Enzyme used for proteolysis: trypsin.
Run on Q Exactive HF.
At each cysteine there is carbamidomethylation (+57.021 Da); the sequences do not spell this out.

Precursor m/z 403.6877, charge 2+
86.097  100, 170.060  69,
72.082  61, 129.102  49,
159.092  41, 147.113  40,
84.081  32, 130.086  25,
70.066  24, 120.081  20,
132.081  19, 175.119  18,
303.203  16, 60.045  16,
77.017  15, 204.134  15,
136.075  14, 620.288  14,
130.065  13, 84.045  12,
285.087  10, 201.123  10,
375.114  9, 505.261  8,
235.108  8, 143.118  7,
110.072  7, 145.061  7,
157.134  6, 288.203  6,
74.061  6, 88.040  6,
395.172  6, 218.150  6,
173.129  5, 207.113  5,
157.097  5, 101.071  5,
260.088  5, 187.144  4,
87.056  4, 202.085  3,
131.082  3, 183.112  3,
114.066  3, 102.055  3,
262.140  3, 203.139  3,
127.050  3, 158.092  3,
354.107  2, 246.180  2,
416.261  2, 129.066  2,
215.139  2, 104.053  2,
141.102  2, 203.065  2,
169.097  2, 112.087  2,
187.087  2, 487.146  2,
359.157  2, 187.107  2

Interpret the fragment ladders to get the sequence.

Given a precursor m/z of 403.6877 and a charge of 2+, the neutral mass equals 805.361 Da.

The y ladder begins at 19.018 (water plus a proton) and is read from the C-terminus:
y1 147.113: +128.095 = K
y2 246.180: +99.067 = V
y3 303.203: +57.023 = G
y5 505.261: +202.058 = a gap, perhaps A + M, or D + S
y6 620.288: +115.027 = D
Last y ion to whole peptide (MH+): 186.08 = W

What the steps support is WD(202.058 Da)GVK; they leave the rest open.

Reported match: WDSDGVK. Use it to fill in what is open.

202.058 = SD (calculated 202.059)
Its calculated mass is 805.361 Da, and the precursor gives 805.361.

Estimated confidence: firm
Annotation: y1 at 147.113, y2 at 246.180, y3 at 303.203, y5 at 505.261, y6 at 620.288, y1-H2O at 129.102, y1-NH3 at 130.086, p-NH3²⁺ at 395.172, SDG internal at 260.088, SDGV internal at 359.157, DSDG internal at 375.114, immonium S at 60.045, immonium V at 72.082, immonium K-NH3 at 84.081, immonium D at 88.040, immonium W at 159.092